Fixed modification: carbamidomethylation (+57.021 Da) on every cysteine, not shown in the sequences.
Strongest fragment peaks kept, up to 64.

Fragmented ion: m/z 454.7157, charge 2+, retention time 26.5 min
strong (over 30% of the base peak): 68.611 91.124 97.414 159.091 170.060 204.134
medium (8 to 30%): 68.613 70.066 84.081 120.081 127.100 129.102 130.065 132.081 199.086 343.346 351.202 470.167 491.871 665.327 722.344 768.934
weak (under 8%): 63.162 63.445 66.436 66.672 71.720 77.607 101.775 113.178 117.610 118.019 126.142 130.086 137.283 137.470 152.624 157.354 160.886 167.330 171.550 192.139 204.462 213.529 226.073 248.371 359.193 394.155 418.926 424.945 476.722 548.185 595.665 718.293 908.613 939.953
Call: WGNEAFGK - 99%
PTMs: none | Formula: C42H57N11O12 | Calculated monoisotopic mass: 907.4188 Da | Share of listed intensity explained: 33% | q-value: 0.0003 | Measured neutral mass: 907.417 Da
Matched peaks: 84.081 [Imm-K-17], 120.081 [Imm-F], 129.102 [y1-18], 130.086 [y1-17], 159.091 [Imm-W], 204.134 [y2], 351.202 [y3], 470.167 [b4-17], 665.327 [y6], 722.344 [y7]

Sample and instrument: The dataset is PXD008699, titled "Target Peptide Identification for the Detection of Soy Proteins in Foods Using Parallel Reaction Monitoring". The sample originates from Glycine max. Sample details: material: seed (soy ingredient); extract: Tris-HCl urea DTT PVPP buffer, tryptic digest. The proteins underwent trypsin digestion. Spectra were recorded on Q Exactive using HCD fragmentation.